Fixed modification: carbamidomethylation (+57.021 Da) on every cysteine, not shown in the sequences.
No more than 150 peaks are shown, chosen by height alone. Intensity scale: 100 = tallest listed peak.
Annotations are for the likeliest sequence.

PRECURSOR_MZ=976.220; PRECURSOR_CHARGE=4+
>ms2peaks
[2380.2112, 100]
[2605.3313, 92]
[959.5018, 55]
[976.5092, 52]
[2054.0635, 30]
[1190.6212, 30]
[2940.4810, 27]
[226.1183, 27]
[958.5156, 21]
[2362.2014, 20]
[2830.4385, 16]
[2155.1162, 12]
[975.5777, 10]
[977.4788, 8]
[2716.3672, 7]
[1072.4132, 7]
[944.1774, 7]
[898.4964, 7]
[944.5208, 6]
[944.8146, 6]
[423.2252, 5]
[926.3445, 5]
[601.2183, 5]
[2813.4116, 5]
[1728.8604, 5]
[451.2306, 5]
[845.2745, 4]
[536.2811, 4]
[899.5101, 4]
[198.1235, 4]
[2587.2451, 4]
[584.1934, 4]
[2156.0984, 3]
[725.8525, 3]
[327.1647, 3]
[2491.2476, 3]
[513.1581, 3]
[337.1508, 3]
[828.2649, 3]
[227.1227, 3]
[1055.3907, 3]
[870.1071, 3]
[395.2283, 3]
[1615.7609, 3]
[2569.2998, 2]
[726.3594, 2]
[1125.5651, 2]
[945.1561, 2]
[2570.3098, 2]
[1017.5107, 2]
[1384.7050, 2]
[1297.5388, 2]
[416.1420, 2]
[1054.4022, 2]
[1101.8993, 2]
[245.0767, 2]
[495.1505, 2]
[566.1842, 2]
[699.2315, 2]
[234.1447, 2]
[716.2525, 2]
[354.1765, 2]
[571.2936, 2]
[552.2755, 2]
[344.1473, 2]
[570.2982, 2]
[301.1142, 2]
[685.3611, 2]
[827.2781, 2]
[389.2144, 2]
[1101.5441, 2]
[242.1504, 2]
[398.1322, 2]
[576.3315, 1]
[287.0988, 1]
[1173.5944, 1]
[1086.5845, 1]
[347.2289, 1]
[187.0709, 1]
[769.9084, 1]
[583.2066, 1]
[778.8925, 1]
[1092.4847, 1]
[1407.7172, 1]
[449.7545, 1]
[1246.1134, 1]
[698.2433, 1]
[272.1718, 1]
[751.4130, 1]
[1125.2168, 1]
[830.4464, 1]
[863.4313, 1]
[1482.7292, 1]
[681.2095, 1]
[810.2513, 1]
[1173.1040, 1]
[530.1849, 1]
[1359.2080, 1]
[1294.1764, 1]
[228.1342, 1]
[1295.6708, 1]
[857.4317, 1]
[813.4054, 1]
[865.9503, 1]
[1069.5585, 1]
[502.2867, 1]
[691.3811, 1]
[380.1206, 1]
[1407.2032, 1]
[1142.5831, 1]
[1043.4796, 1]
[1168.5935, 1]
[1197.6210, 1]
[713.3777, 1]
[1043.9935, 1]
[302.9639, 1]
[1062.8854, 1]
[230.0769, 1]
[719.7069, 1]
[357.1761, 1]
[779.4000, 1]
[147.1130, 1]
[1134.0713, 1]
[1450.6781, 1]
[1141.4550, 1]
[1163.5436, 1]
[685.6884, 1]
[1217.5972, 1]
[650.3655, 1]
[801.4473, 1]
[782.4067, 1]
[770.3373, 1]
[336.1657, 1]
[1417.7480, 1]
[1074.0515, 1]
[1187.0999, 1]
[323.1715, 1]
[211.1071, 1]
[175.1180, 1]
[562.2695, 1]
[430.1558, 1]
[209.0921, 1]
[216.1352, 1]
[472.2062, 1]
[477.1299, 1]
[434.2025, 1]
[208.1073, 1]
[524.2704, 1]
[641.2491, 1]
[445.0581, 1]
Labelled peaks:
| m/z | ion |
|---|---|
| 147.1130 | y1 |
| 234.1447 | y2 |
| 347.2289 | y3 |
| 576.3315 | y5 |
| 801.4473 | y7 |
| 898.4964 | y8 |
| 449.7545 | y8^2 |
| 1086.5845 | y10 |
| 1384.7050 | y13 |
| 2054.0635 | y19 |
| 685.3611 | y19^3 |
| 2155.1162 | y20 |
| 2380.2112 | y22 |
| 1190.6212 | y22^2 |
| 2605.3313 | y24 |
| 2830.4385 | y26 |
| 1062.8854 | y29^3 |
| 230.0769 | b3 |
| 287.0988 | b4 |
| 416.1420 | b5 |
| 530.1849 | b6 |
| 601.2183 | b7 |
| 716.2525 | b8 |
| 1072.4132 | b11 |
| 1297.5388 | b13 |
| 216.1352 | y2-H2O |
| 1069.5585 | y10-NH3 |
| 2362.2014 | y22-H2O |
| 2491.2476 | y23-NH3 |
| 1246.1134 | y23-NH3^2 |
| 1294.1764 | y24-H2O^2 |
| 2716.3672 | y25-NH3 |
| 2813.4116 | y26-NH3 |
| 1407.2032 | y26-NH3^2 |
| 2940.4810 | y27-H2O |
| 398.1322 | b5-H2O |
| 513.1581 | b6-NH3 |
| 583.2066 | b7-H2O |
| 584.1934 | b7-NH3 |
| 698.2433 | b8-H2O |
| 699.2315 | b8-NH3 |
| 827.2781 | b9-H2O |
| 828.2649 | b9-NH3 |
| 926.3445 | b10-H2O |
| 1054.4022 | b11-H2O |
| 1055.3907 | b11-NH3 |
| 187.0709 | internal-GE |
| 198.1235 | internal-QP-CO |
| 226.1183 | internal-QP |
| 228.1342 | internal-VQ |
| 242.1504 | internal-QL |
| 245.0767 | internal-DE |
| 301.1142 | internal-GEN |
| 323.1715 | internal-PQP |
| 327.1647 | internal-PQT |
| 344.1473 | internal-DEV |
| 354.1765 | internal-QPQ |
| 357.1761 | internal-EVQ |
| 430.1558 | internal-ENAD |
| 451.2306 | internal-QPQP |
| 472.2062 | internal-DEVQ |
| 552.2755 | internal-PQPQT |
| 227.1227 | internal-QP M+1 |
| 1407.7172 | y26-NH3^2 M+1 |
First choice: DGGGENADEVQPQPQPQTPSSNKRPSNSTPPQTQLSK (90%)
Modified residues: none
Elemental formula: C160H257N51O63
Monoisotopic mass: 3900.8474 Da
Cleavages seen: 19 of 36
Protein: Serine/threonine-protein phosphatase 2A 56 kDa regulatory subunit (Ppp2r5d, A0A8C2LXC9)
Organism: Cricetulus griseus
Neutral mass: 3900.851 Da

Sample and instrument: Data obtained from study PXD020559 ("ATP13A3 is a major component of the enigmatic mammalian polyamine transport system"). Sample from Cricetulus griseus. The study asks why mutant Chinese hamster ovary cells (CHO-MG) take up less polyamine and resist the polyamine synthesis inhibitor MGBG. Label-free membrane proteomics compared four biological replicates each of wild-type CHO and CHO-MG cells, alongside genome sequencing and knockdown or complementation of ATP13A3. The sample: strain: CHO cells; material: cells; extract: membrane fraction. The proteins underwent trypsin digestion. The data come from Q Exactive HF. These are deconvoluted peaks, so an ion of higher charge, the precursor included, can appear at its 1+ m/z.